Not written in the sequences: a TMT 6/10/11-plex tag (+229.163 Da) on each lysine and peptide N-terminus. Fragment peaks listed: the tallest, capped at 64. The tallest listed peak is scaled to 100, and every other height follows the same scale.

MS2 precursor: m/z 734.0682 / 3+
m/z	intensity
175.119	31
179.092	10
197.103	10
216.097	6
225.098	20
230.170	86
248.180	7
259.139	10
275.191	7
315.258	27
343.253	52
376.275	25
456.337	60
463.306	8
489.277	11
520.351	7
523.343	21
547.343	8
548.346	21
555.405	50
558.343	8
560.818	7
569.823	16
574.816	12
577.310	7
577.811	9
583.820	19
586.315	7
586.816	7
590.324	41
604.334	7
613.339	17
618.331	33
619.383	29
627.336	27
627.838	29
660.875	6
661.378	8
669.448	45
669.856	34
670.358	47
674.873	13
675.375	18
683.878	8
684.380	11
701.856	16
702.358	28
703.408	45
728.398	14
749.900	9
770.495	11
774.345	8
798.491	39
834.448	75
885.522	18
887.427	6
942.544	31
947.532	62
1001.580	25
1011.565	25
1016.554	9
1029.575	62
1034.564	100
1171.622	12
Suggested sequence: ILVNESGSHSLMITNVTR (0.99)
Modifications: only the fixed ones | Theoretical neutral mass: 2199.1884 Da | Explained intensity: 78% | Backbone bonds with an ion: 15 of 17 | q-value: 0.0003 | Protein: Titin (sls, Q9I7U4) | Neutral mass: 2199.183 Da | Order taken from the database: N15-T17
Assigned peaks: [(175.119, "y1"), (197.103, "internal SH-CO"), (216.097, "internal TN"), (225.098, "internal SH"), (230.170, "whole tag"), (259.139, "y2-NH3"), (315.258, "a1"), (343.253, "b1"), (456.337, "b2"), (489.277, "y4"), (555.405, "b3"), (574.816, "b9-H2O 2+"), (577.310, "y10-H2O 2+"), (577.811, "y10-H2O 2+ isotope"), (583.820, "b9 2+"), (586.315, "y10 2+"), (586.816, "y10 2+ isotope"), (590.324, "y5"), (618.331, "b10-H2O 2+"), (627.336, "b10 2+"), (627.838, "b10 2+ isotope"), (669.448, "b4"), (674.873, "b11-H2O 2+"), (675.375, "b11-H2O 2+ isotope"), (683.878, "b11 2+"), (684.380, "b11 2+ isotope"), (701.856, "y13 2+"), (703.408, "y6"), (728.398, "p-NH3 3+"), (770.495, "a5"), (798.491, "b5"), (834.448, "y7"), (885.522, "b6"), (942.544, "b7"), (947.532, "y8"), (1001.580, "a8"), (1011.565, "b8-H2O"), (1016.554, "y9-H2O"), (1029.575, "b8"), (1034.564, "y9"), (1171.622, "y10")]

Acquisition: Sampled organism(s): Drosophila melanogaster. Sample conditions: run type: fraction series; strain: w1118; material: thorax (skeletal muscle), male; mixed conditions: age 1 week and 8 weeks; fraction: 4. The digesting enzyme was trypsin. Instrument: Orbitrap Fusion (fragmentation by HCD).